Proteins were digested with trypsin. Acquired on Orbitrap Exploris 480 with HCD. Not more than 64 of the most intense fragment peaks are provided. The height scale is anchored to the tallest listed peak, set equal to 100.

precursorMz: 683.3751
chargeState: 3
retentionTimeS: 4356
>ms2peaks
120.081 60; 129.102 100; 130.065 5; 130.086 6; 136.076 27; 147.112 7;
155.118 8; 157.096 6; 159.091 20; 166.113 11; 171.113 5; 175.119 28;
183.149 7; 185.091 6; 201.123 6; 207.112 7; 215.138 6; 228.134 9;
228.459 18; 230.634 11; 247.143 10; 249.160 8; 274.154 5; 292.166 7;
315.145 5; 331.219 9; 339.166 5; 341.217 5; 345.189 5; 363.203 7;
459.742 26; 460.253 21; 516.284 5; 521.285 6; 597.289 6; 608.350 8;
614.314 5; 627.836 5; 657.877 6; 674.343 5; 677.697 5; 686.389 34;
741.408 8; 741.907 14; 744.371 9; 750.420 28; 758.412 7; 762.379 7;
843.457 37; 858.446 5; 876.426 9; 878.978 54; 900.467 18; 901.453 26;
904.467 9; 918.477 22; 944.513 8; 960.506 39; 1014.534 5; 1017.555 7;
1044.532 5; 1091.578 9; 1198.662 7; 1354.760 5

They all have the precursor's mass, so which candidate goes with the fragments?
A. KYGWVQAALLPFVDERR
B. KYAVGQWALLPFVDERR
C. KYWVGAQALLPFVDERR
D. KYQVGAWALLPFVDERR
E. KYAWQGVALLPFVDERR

E, KYAWQGVALLPFVDERR. b and y ions matched to peaks: 14 for A, 15 for B, 13 for C, 13 for D and 18 for E.

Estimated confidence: 99%
Peak labels:
175.119	y1 +R
331.219	y2 +R
166.113	y2(2+)
230.634	y3(2+) +E
918.477	y7
459.742	y7(2+)
516.284	y8(2+) +L
608.350	y10(2+) +AL
657.877	y11(2+) +V
686.389	y12(2+) +G
750.420	y13(2+) +Q
843.457	y14(2+) +W
878.978	y15(2+) +A
960.506	y16(2+) +Y
292.166	b2 +KY
363.203	b3 +A
904.467	b8
1017.555	b9 +L
900.467	y7-18
901.453	y7-17
1014.534	y8-17
1198.662	y10-17
741.408	y13-18(2+)
741.907	y13-17(2+)
274.154	b2-18
345.189	b3-18
677.697	prec-17(3+)
129.102	int GV-28
157.096	int GV
171.113	int VA
228.134	int GVA
247.143	int FV
315.145	int WQ
341.217	int GVAL
744.371	int PFVDER
120.081	Imm-F
136.076	Imm-Y
159.091	Imm-W